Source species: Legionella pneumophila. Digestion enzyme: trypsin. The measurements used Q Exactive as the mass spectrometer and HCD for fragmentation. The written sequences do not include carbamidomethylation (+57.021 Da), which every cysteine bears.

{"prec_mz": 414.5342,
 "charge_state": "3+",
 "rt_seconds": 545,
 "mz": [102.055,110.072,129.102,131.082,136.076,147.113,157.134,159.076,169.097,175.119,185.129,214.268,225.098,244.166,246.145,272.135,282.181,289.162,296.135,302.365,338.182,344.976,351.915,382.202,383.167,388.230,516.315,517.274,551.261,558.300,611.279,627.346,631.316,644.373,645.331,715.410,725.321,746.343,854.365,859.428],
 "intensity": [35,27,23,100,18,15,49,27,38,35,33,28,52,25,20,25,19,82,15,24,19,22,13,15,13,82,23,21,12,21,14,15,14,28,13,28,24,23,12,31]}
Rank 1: SASHLDNEVNR 0.99
Mods: none | Molecular formula: C49H80N18O20 | Precursor mass error: +0.9 ppm | Neutral mass: 1240.581 Da | Order not shown by the fragments: S1-A2, S3-H4
Peak assignments: 131.08 a2; 388.23 y3; 289.16 y2; 225.10 int(SH); 102.06 Imm-E; 175.12 y1; 859.43 y7; 110.07 Imm-H; 159.08 b2; 272.14 y2-NH3; 725.32 b7; 746.34 y6; 517.27 y4; 338.18 int(SHL); 296.14 int(ASH); 611.28 b6; 631.32 y5; 383.17 b4; 854.37 b8